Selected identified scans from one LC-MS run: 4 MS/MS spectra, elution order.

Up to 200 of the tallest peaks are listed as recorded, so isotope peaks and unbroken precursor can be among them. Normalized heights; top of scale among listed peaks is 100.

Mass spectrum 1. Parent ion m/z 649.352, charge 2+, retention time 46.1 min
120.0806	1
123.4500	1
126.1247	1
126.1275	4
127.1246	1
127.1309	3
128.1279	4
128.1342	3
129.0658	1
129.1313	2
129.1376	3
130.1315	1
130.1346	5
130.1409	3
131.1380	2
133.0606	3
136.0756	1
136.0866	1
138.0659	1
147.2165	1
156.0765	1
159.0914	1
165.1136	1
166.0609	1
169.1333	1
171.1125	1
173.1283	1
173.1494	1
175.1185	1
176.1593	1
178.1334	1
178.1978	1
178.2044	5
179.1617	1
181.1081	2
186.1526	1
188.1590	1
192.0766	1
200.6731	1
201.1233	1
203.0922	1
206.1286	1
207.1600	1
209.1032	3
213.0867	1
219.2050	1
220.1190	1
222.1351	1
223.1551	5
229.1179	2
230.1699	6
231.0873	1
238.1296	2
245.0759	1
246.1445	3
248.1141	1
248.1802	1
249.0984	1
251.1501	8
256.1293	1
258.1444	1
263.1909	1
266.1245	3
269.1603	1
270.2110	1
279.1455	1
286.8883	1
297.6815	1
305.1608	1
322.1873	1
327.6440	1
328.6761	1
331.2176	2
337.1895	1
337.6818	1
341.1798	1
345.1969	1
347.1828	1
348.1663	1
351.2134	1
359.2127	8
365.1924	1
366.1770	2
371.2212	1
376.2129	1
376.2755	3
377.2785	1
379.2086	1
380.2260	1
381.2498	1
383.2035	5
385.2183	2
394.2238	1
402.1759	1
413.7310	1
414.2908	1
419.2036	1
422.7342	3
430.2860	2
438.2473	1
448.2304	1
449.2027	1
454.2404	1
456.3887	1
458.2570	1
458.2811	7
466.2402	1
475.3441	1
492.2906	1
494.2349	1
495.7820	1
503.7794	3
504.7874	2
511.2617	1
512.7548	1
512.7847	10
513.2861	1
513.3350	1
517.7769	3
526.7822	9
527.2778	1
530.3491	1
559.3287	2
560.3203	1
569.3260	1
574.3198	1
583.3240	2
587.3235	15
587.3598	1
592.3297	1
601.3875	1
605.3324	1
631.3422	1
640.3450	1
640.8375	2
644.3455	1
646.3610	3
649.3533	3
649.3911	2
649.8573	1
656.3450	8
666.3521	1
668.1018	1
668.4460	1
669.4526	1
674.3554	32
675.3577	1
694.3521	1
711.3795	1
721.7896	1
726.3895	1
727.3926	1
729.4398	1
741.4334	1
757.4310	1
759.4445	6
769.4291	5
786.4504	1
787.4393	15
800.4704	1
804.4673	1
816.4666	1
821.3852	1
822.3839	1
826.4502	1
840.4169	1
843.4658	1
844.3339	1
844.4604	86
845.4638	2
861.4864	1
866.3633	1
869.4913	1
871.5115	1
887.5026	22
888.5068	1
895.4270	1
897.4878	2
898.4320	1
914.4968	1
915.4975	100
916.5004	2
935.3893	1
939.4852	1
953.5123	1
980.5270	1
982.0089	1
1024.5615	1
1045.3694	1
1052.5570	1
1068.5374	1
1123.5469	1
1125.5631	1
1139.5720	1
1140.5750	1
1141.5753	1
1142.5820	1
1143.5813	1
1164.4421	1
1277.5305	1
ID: [TMT6plex]-EVESIGAHLN (99%)
Fragment ions: 126.1247 is tag reporter; 126.1275 is tag reporter; 127.1246 is tag reporter; 127.1309 is tag reporter; 128.1279 is tag reporter; 128.1342 is tag reporter; 129.0658 is int GA; 129.1313 is tag reporter; 129.1376 is tag reporter; 130.1315 is tag reporter; 130.1346 is tag reporter; 130.1409 is tag reporter; 131.1380 is tag reporter; 133.0606 is y1; 171.1125 is int IG; 173.1283 is int SI-CO; 181.1081 is int AH-CO; 201.1233 is int SI; 209.1032 is int AH; 223.1551 is int HL-CO; 229.1179 is y2-NH3; 230.1699 is intact tag; 246.1445 is y2; 251.1501 is int HL; 258.1444 is int SIG; 266.1245 is int GAH; 322.1873 is int AHL; 331.2176 is a1; 359.2127 is b1; 365.1924 is y3-H2O; 366.1770 is y3-NH3; 379.2086 is int IGAH; 383.2035 is y3; 430.2860 is a2; 454.2404 is y4; 458.2811 is b2; 494.2349 is y5-NH3; 511.2617 is y5; 517.7769 is b8-H2O++; 526.7822 is b8++; 559.3287 is a3; 574.3198 is b9-H2O++; 583.3240 is b9++; 587.3235 is b3; 640.3450 is precursor-H2O++; 640.8375 is precursor-NH3++; 646.3610 is a4; 649.3533 is precursor++; 649.8573 is precursor++ isotope; 656.3450 is b4-H2O; 674.3554 is b4; 675.3577 is b4 isotope; 694.3521 is y7-NH3; 711.3795 is y7; 759.4445 is a5; 769.4291 is b5-H2O; 787.4393 is b5; 816.4666 is a6; 826.4502 is b6-H2O; 840.4169 is y8; 844.4604 is b6; 845.4638 is b6 isotope; 887.5026 is a7; 888.5068 is a7 isotope; 897.4878 is b7-H2O; 915.4975 is b7; 916.5004 is b7 isotope; 939.4852 is y9; 1024.5615 is a8; 1052.5570 is b8

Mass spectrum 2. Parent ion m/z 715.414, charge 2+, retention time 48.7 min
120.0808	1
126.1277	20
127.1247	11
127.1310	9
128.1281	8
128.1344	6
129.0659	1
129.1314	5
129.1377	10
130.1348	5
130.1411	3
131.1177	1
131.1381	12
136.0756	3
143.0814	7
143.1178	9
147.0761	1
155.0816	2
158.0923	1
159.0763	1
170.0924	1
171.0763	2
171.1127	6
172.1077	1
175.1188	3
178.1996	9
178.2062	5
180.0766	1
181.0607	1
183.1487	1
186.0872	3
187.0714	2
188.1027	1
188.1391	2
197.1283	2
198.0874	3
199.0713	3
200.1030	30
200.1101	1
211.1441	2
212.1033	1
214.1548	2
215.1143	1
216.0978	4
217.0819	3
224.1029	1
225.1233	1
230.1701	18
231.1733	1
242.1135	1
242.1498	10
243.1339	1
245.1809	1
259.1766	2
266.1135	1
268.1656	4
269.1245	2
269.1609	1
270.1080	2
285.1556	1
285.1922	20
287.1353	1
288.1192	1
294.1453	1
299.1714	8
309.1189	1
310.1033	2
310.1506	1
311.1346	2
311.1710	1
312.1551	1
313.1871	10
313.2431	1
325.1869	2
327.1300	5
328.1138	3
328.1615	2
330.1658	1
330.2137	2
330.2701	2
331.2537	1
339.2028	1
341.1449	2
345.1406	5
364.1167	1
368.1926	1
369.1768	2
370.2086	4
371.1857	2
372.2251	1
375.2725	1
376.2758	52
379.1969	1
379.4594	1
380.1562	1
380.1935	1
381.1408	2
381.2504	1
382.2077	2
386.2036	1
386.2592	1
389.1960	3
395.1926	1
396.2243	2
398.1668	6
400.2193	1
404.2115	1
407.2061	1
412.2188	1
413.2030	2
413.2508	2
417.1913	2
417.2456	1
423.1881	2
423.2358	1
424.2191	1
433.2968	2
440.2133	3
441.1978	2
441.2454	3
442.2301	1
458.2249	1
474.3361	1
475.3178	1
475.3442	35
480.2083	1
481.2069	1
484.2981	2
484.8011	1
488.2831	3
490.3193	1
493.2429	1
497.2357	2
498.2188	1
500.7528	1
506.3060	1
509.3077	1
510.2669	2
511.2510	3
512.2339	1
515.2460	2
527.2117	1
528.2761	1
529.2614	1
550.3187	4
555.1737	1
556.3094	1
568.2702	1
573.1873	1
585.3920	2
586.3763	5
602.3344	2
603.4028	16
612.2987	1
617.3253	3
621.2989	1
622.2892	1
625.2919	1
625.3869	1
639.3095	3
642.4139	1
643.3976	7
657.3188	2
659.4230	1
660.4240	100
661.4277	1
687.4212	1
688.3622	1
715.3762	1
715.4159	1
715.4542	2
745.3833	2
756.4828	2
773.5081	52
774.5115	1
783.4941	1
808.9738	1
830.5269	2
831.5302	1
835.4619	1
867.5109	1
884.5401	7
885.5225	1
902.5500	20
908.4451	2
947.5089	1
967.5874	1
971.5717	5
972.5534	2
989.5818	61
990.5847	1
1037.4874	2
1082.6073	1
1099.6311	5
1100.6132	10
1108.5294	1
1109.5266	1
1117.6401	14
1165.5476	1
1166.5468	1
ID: AAGLQSEIGQVK[TMT6plex] (99%)
Fragment ions: 126.1277 is tag reporter; 127.1247 is tag reporter; 127.1310 is tag reporter; 128.1281 is tag reporter; 128.1344 is tag reporter; 129.0659 is int AG; 129.1314 is tag reporter; 129.1377 is tag reporter; 130.1348 is tag reporter; 130.1411 is tag reporter; 131.1381 is tag reporter; 143.0814 is b2; 143.1178 is int GL-CO; 158.0923 is int GQ-CO; 171.1127 is int GL; 172.1077 is a3; 186.0872 is int GQ; 188.1027 is int QS-CO; 198.0874 is int QS-H2O; 199.0713 is int SE-H2O; 200.1030 is b3; 214.1548 is int LQ-CO; 216.0978 is int QS; 217.0819 is int SE; 225.1233 is int EI-H2O; 230.1701 is intact tag; 231.1733 is intact tag isotope; 242.1498 is int LQ; 243.1339 is int EI; 285.1556 is int GQV; 285.1922 is a4; 299.1714 is int GLQ; 312.1551 is int SEI-H2O; 313.1871 is b4; 327.1300 is int QSE-H2O; 330.1658 is int SEI; 345.1406 is int QSE; 370.2086 is int AGLQ; 376.2758 is y1; 386.2036 is int GLQS; 413.2508 is a5; 423.2358 is b5-H2O; 424.2191 is b5-NH3; 441.2454 is b5; 458.2249 is int LQSE; 475.3442 is y2; 510.2669 is b6-H2O; 511.2510 is b6-NH3; 528.2761 is b6; 550.3187 is y8-H2O++; 585.3920 is y3-H2O; 586.3763 is y3-NH3; 603.4028 is y3; 639.3095 is b7-H2O; 642.4139 is y4-H2O; 643.3976 is y4-NH3; 657.3188 is b7; 660.4240 is y4; 661.4277 is y4 isotope; 715.4159 is precursor++; 756.4828 is y5-NH3; 773.5081 is y5; 774.5115 is y5 isotope; 884.5401 is y6-H2O; 885.5225 is y6-NH3; 902.5500 is y6; 971.5717 is y7-H2O; 972.5534 is y7-NH3; 989.5818 is y7; 990.5847 is y7 isotope; 1099.6311 is y8-H2O; 1100.6132 is y8-NH3; 1117.6401 is y8

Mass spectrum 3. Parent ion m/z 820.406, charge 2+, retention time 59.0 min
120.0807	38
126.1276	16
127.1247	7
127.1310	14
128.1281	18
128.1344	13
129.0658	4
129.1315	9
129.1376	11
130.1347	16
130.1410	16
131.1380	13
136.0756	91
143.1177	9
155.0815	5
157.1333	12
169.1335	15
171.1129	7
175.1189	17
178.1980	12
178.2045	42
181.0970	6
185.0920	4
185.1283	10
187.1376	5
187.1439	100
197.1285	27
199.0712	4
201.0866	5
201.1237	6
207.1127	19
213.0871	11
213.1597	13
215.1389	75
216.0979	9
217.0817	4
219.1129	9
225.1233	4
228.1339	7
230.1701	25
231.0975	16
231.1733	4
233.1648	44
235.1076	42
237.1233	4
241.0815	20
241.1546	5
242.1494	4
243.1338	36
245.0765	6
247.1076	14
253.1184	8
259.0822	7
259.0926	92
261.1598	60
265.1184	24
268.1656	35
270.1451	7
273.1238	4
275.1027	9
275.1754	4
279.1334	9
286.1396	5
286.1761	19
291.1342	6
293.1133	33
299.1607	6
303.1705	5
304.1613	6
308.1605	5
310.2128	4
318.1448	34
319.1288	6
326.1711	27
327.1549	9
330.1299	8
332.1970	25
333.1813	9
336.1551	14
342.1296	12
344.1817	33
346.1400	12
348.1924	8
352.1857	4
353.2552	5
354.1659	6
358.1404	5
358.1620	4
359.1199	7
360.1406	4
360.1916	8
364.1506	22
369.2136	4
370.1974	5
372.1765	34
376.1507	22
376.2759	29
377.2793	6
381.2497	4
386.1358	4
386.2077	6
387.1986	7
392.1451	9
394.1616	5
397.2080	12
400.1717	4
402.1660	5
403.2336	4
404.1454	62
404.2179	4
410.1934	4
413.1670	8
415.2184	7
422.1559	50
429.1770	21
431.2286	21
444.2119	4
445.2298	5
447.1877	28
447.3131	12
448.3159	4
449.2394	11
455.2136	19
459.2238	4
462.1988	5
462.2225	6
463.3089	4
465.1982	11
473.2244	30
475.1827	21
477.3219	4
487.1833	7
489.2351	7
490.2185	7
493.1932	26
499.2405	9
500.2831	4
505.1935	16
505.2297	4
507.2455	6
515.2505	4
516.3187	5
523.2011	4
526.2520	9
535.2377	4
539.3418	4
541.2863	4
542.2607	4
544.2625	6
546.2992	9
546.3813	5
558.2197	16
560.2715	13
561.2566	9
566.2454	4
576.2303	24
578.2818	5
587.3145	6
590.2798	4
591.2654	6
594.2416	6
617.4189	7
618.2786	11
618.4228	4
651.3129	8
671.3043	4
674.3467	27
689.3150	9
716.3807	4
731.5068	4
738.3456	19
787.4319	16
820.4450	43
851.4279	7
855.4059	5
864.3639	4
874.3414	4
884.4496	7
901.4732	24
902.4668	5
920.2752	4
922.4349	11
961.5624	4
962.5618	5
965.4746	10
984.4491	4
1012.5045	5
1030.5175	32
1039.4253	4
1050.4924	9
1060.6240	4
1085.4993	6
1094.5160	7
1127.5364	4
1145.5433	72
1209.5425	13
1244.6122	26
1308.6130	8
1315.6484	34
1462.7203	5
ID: IFAVDENLSSIM[Oxidation]ER (90%)
Fragment ions: 120.0807 is imm F; 126.1276 is tag reporter; 127.1247 is tag reporter; 127.1310 is tag reporter; 128.1281 is tag reporter; 128.1344 is tag reporter; 129.1315 is tag reporter; 129.1376 is tag reporter; 130.1347 is tag reporter; 130.1410 is tag reporter; 131.1380 is tag reporter; 175.1189 is y1; 233.1648 is a2; 261.1598 is b2; 304.1613 is y2; 332.1970 is b3; 387.1986 is y3-CH4SO; 500.2831 is y4-CH4SO; 587.3145 is y5-CH4SO; 651.3129 is y5; 674.3467 is y6-CH4SO; 738.3456 is y6; 787.4319 is y7-CH4SO; 851.4279 is y7; 884.4496 is b8-H2O; 901.4732 is y8-CH4SO; 965.4746 is y8; 1030.5175 is y9-CH4SO; 1094.5160 is y9; 1145.5433 is y10-CH4SO; 1209.5425 is y10; 1244.6122 is y11-CH4SO; 1308.6130 is y11; 1315.6484 is y12-CH4SO; 1462.7203 is y13-CH4SO

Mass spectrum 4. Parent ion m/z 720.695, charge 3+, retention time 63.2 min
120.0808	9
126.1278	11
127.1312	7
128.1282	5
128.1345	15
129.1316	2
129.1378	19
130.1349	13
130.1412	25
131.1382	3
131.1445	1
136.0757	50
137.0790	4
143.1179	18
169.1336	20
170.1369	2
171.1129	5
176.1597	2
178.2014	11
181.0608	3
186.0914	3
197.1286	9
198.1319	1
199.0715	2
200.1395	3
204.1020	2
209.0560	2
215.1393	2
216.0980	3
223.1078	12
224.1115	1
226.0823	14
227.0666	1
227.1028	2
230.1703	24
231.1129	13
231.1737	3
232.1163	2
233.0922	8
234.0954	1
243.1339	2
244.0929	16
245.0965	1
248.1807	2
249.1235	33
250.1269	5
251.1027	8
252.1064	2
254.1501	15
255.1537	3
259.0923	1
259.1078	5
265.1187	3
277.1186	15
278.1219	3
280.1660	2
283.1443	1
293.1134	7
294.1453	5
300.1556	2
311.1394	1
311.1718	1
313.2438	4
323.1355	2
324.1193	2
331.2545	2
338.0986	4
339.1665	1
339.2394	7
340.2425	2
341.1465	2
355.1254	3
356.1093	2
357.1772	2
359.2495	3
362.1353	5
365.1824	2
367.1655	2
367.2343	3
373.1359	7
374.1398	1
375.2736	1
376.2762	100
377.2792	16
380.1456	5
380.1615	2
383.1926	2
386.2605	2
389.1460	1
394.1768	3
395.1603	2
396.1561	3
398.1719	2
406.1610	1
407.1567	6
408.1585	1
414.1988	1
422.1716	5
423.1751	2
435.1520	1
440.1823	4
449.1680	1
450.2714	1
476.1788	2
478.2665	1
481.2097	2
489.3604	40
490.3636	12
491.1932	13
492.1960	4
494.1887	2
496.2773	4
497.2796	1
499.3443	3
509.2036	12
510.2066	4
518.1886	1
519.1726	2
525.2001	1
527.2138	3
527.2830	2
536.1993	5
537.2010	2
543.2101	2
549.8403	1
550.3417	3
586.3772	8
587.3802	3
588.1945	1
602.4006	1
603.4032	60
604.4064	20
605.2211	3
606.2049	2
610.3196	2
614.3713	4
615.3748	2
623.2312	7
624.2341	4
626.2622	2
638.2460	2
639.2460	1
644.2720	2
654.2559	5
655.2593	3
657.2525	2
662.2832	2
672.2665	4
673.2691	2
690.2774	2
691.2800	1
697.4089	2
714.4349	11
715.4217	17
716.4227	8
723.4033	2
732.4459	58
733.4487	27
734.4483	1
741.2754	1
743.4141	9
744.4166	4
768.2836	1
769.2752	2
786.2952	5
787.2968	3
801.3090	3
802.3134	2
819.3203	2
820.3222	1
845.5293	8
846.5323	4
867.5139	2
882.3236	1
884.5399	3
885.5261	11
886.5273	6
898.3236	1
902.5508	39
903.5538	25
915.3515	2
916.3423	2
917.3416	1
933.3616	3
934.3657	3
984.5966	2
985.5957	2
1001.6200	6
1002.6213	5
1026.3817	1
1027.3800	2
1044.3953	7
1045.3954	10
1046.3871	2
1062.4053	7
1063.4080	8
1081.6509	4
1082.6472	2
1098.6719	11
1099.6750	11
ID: EFYSYENEPVGIENLK[TMT6plex] (99%)
Fragment ions: 120.0808 is imm F; 126.1278 is tag reporter; 127.1312 is tag reporter; 128.1282 is tag reporter; 128.1345 is tag reporter; 129.1316 is tag reporter; 129.1378 is tag reporter; 130.1349 is tag reporter; 130.1412 is tag reporter; 131.1382 is tag reporter; 131.1445 is tag reporter; 136.0757 is imm Y; 137.0790 is imm Y isotope; 143.1179 is int GI-CO; 169.1336 is int PV-CO; 170.1369 is int PV-CO isotope; 171.1129 is int GI; 197.1286 is int PV; 198.1319 is int PV isotope; 215.1393 is int IE-CO; 216.0980 is int EN-CO; 223.1078 is int YS-CO; 224.1115 is int YS-CO isotope; 226.0823 is int EN-H2O; 227.1028 is int EP; 230.1703 is intact tag; 231.1737 is intact tag isotope; 233.0922 is int YS-H2O; 234.0954 is int YS-H2O isotope; 243.1339 is int IE; 244.0929 is int EN; 245.0965 is int EN isotope; 249.1235 is a2; 250.1269 is a2 isotope; 251.1027 is int YS; 252.1064 is int YS isotope; 254.1501 is int PVG; 255.1537 is int PVG isotope; 259.1078 is b2-H2O; 265.1187 is int YE-CO; 277.1186 is b2; 278.1219 is b2 isotope; 283.1443 is int FY-CO; 293.1134 is int YE; 300.1556 is int GIE; 311.1394 is int FY; 323.1355 is int NEP-H2O; 339.1665 is int IEN-H2O; 341.1465 is int NEP; 355.1254 is int ENE-H2O; 357.1772 is int IEN; 359.2495 is y1-NH3; 362.1353 is int SYE-H2O; 367.2343 is int PVGI; 373.1359 is int ENE; 374.1398 is int ENE isotope; 376.2762 is y1; 377.2792 is y1 isotope; 380.1456 is int SYE; 380.1615 is int FYS-H2O; 383.1926 is int EPVG; 389.1460 is int YEN-H2O; 398.1719 is int FYS; 407.1567 is int YEN; 408.1585 is int YEN isotope; 414.1988 is int GIEN; 422.1716 is b3-H2O; 423.1751 is b3-H2O isotope; 440.1823 is b3; 489.3604 is y2; 490.3636 is y2 isotope; 494.1887 is int SYEN; 496.2773 is int PVGIE; 497.2796 is int PVGIE isotope; 509.2036 is b4-H2O; 510.2066 is b4-H2O isotope; 527.2138 is b4; 536.1993 is int YENE; 537.2010 is int YENE isotope; 543.2101 is int YSYE; 549.8403 is y8++; 586.3772 is y3-NH3; 587.3802 is y3-NH3 isotope; 603.4032 is y3; 604.4064 is y3 isotope; 610.3196 is int PVGIEN; 662.2832 is a5; 672.2665 is b5-H2O; 673.2691 is b5-H2O isotope; 690.2774 is b5; 691.2800 is b5 isotope; 714.4349 is y4-H2O; 715.4217 is y4-NH3; 716.4227 is y4-NH3 isotope; 732.4459 is y4; 733.4487 is y4 isotope; 734.4483 is y4 2nd isotope; 801.3090 is b6-H2O; 802.3134 is b6-H2O isotope; 819.3203 is b6; 820.3222 is b6 isotope; 845.5293 is y5; 846.5323 is y5 isotope; 884.5399 is y6-H2O; 885.5261 is y6-NH3; 886.5273 is y6-NH3 isotope; 902.5508 is y6; 903.5538 is y6 isotope; 915.3515 is b7-H2O; 916.3423 is b7-NH3; 917.3416 is b7-NH3 isotope; 933.3616 is b7; 934.3657 is b7 isotope; 984.5966 is y7-NH3; 985.5957 is y7-NH3 isotope; 1001.6200 is y7; 1002.6213 is y7 isotope; 1044.3953 is b8-H2O; 1062.4053 is b8; 1063.4080 is b8 isotope; 1081.6509 is y8-NH3; 1082.6472 is y8-NH3 isotope; 1098.6719 is y8; 1099.6750 is y8 isotope

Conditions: Origin (species): Mus musculus. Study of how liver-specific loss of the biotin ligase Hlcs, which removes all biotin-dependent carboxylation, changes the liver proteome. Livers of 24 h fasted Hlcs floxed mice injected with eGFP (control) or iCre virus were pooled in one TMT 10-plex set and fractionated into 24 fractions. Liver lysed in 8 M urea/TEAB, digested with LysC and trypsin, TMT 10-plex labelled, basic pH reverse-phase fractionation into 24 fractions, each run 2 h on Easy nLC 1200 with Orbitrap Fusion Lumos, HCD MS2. Sample conditions: run type: fraction series; material: liver; genotype: Hlcs floxed; time: 24 h fasted; tmt mix: eGFP-injected control and iCre-injected Hlcs liver knockout; fraction: 21. The peptides come from proteins digested with trypsin. The instrument was Orbitrap Fusion Lumos, and the fragmentation method was HCD.